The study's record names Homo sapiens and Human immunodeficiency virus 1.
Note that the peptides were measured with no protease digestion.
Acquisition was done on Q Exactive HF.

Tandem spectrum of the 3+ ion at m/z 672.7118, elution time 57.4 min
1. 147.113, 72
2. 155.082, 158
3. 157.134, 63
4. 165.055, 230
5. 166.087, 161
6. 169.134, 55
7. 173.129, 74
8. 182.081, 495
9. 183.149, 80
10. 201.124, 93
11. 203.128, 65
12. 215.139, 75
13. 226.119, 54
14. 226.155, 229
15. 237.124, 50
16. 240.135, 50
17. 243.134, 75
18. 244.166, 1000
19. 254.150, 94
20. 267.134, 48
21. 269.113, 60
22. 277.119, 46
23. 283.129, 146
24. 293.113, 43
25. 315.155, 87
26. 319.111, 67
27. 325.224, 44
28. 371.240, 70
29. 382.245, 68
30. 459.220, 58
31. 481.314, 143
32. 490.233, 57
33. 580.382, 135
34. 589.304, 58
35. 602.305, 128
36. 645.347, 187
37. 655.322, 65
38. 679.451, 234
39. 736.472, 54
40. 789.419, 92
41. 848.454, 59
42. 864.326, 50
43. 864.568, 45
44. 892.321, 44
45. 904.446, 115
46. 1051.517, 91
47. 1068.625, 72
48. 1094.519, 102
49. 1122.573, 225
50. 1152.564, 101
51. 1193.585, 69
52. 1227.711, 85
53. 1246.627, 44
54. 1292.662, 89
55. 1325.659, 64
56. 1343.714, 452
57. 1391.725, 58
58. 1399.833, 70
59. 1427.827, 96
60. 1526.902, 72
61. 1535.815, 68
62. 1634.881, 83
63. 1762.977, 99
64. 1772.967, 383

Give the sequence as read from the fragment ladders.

The precursor sits at m/z 672.7118 with charge 3+, so the neutral mass is 2015.114 Da.

y series, C-terminal end first, starting from the mass of water plus a proton (19.018):
y1 147.113: +128.095 = K
y2 244.166: +97.053 = P
y4 490.233: +246.067 = a gap, perhaps D + M
y5 589.304: +99.071 = V
y7 789.419: +200.115 = a gap, perhaps L/I + S, or T + V
y8 904.446: +115.027 = D
y9 1051.517: +147.071 = F
y10 1152.564: +101.047 = T
y? 1535.815: +383.251 = an open gap
y? 1634.881: +99.066 = V
y? 1762.977: +128.096 = K
How far from the last y ion to MH+? 253.14 = a gap, perhaps P + R

b fragments, read from the N-terminus, starting with one proton (1.007):
b2 155.082: +154.075 = a gap, perhaps G + P
b3 254.150: +99.068 = V
b4 382.245: +128.095 = K
b5 481.314: +99.069 = V
b6 580.382: +99.068 = V
b7 679.451: +99.069 = V
b8 736.472: +57.021 = G
b9 864.568: +128.096 = K
b? 1227.711: +363.143 = an open gap
b? 1427.827: +200.116 = a gap, perhaps L/I + S, or T + V
b? 1526.902: +99.075 = V
b? 1772.967: +246.065 = a gap, perhaps D + M
How far from the last b ion to MH+ minus water? 225.14 = a gap, perhaps K + P

Sequence with mass gaps: {154.075}VKVVVGKTFD{200.116}V{246.065}PK.

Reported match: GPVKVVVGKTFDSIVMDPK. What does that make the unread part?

154.075: GP, 154.074 by calculation
200.116: SI, 200.116 by calculation
246.065: MD, 246.067 by calculation
Its calculated mass is 2015.113 Da, and the precursor gives 2015.114.

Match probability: 99%
Fragment assignments: y2 = 244.166, b17 = 1772.967, b7 = 679.451, a3 = 226.155, b2 = 155.082, b5 = 481.314, b6 = 580.382, y8 = 904.446, y10 = 1152.564, y16 = 1762.977, b14 = 1427.827, b3 = 254.150, SI internal = 201.124, y7 = 789.419, y9 = 1051.517, b12 = 1227.711, y15 = 1634.881, SI-CO internal = 173.129, y1 = 147.113, b15 = 1526.902, a14 = 1399.833, b4 = 382.245, y14 = 1535.815, y5 = 589.304, y4 = 490.233, b8 = 736.472, b9 = 864.568, PVK internal = 325.224